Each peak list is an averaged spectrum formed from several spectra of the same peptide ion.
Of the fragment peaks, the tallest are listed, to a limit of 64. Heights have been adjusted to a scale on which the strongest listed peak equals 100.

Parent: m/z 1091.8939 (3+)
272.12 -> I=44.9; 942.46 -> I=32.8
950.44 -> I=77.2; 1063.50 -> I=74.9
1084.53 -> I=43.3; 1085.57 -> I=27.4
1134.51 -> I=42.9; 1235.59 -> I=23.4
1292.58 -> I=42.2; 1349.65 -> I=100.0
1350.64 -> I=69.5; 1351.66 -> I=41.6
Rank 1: TGLISSVGNLAAPVEEWTVGGTALTSLMDVER 90%
Modified residues: none
Theoretical neutral mass: 3272.6599 Da
Share of listed intensity explained: 93%
Residues whose order the peaks leave open: T1-L3, I4-L10, P13-V19, T25-R32
Interpreted peaks: b3 at 272.12; b10 at 942.46; y8 at 950.44; y9 at 1063.50; b12 at 1084.53; b12 isotope at 1085.57; y10 at 1134.51; y11 at 1235.59; y12 at 1292.58; y13 at 1349.65; y13 isotope at 1350.64

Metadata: The biological source of the sample is Zea mays. MS/MS fragmentation: HCD. The fragment scans are low resolution (about ±0.5 m/z).